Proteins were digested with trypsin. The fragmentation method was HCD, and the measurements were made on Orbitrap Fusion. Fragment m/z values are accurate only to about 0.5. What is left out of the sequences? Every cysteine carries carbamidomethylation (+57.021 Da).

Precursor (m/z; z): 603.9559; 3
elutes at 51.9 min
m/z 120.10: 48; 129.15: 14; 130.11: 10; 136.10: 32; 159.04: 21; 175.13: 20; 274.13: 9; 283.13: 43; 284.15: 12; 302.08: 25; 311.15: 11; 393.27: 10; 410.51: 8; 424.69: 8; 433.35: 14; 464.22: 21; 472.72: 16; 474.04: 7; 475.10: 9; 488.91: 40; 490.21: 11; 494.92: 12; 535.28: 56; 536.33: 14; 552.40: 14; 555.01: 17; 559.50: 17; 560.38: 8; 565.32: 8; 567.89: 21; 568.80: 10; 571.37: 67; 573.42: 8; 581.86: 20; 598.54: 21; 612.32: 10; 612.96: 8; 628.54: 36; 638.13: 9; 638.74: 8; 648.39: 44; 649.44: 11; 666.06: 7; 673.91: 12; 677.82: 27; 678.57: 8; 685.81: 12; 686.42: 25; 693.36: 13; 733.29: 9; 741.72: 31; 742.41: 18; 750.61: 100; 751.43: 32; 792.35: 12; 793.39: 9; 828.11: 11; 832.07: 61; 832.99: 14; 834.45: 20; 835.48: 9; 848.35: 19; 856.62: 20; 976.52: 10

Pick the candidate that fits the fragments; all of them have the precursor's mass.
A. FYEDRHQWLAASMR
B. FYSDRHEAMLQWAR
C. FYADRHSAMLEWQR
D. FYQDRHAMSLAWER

A.

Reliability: high
Peak annotations:
  175.13 y1
  393.27 y3
  464.22 y4
  535.28 y5
  648.39 y6
  834.45 y7
  628.54 y10²⁺
  685.81 y11²⁺
  750.61 y12²⁺
  832.07 y13²⁺
  311.15 b2
  848.35 b6
  424.69 b6²⁺
  976.52 b7
  488.91 b7²⁺
  581.86 b8²⁺
  673.91 b10²⁺
  283.13 a2
  120.10 immonium F
  136.10 immonium Y
  159.04 immonium W
  536.33 y5+i
  649.44 y6+i
  835.48 y7+i